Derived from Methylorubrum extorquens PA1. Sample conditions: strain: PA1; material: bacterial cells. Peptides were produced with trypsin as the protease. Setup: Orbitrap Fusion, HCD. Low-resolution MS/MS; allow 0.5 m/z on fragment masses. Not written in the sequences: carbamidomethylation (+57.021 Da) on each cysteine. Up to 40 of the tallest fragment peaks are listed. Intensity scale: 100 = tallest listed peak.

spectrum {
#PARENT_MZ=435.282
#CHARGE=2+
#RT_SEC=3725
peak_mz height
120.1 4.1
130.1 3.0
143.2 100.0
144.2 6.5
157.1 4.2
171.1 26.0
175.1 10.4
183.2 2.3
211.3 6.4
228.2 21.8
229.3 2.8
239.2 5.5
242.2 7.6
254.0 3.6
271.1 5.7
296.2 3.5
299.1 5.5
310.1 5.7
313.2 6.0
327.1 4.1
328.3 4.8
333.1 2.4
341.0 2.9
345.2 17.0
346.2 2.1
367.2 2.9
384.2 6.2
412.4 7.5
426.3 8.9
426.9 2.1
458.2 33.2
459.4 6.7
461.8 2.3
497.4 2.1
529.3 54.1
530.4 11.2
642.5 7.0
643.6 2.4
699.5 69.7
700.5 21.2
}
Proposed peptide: GIGLAIGLR [99%]
Chemical formula: C39H72N12O10
Theoretical neutral mass: 868.5494 Da
Cleavages seen: 6 of 8
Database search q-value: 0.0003
Marked peaks: {"a2": 143.2, "y1-18": 157.1, "b2": 171.1, "y1": 175.1, "b3": 228.2, "y2-17": 271.1, "y3-17": 328.3, "y3": 345.2, "a5": 384.2, "b5": 412.4, "precursor-18(2+)": 426.3, "y4": 458.2, "y4 M+1": 459.4, "a6": 497.4, "y5": 529.3, "y5 M+1": 530.4, "y6": 642.5, "y6 M+1": 643.6, "y7": 699.5, "y7 M+1": 700.5}